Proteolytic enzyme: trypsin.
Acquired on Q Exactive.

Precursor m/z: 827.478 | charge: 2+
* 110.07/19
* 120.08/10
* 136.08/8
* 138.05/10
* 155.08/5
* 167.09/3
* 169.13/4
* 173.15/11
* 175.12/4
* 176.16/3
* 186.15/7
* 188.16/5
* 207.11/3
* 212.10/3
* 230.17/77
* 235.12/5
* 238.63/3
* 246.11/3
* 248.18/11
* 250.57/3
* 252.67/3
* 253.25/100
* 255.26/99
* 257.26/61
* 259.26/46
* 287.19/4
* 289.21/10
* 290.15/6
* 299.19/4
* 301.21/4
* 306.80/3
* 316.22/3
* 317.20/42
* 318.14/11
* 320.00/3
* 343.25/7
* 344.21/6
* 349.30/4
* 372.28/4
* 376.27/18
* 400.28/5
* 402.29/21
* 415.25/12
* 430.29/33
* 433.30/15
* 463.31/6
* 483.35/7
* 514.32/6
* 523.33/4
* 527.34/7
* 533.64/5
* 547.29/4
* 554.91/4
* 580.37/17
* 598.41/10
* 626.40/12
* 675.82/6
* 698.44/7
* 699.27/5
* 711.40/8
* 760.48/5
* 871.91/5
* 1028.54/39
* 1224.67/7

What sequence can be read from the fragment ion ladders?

Precursor m/z = 827.478, charge = 2+, neutral mass = 1652.941 Da.

The y series is read from the C-terminus and starts from water plus a proton (19.018):
y1 376.27: +357.25 = K(+229.16)
y2 433.30: +57.03 = G
y3 580.37: +147.07 = F
y4 711.40: +131.03 = M
y? 1028.54: +317.14 = unidentified residues
y? 1224.67: +196.13 = possibly P + V (order not shown)
Beyond the last y ion, up to the whole peptide (MH+): 429.28 = possibly L/I + S, or T + V, after taking off the terminal +229.16 (order not shown)

b series, N-terminal end first, starting from the mass of a proton (1.007):
b1 317.20: +316.19 = S with the terminal +229.16
b2 430.29: +113.09 = L/I
b3 527.34: +97.05 = P
b4 626.40: +99.06 = V

Combined: [TMT6plex]-SLPV[317.14 Da]MFGK[TMT6plex]. These steps give only the mass of each gap. Mass does not tell L from I, so L stands for either.

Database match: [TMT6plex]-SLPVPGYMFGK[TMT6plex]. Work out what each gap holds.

317.14 = PGY (calculated 317.138)
The whole peptide comes to 1652.937 Da, against 1652.941 measured.

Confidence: confident, 99%
Annotated peaks: 376.27 -> y1, 433.30 -> y2, 580.37 -> y3, 711.40 -> y4, 1028.54 -> y7, 1224.67 -> y9, 317.20 -> b1, 430.29 -> b2, 527.34 -> b3, 626.40 -> b4, 289.21 -> a1, 402.29 -> a2, 598.41 -> a4, 318.14 -> int PGY, 120.08 -> imm(F), 136.08 -> imm(Y), 230.17 -> cleaved tag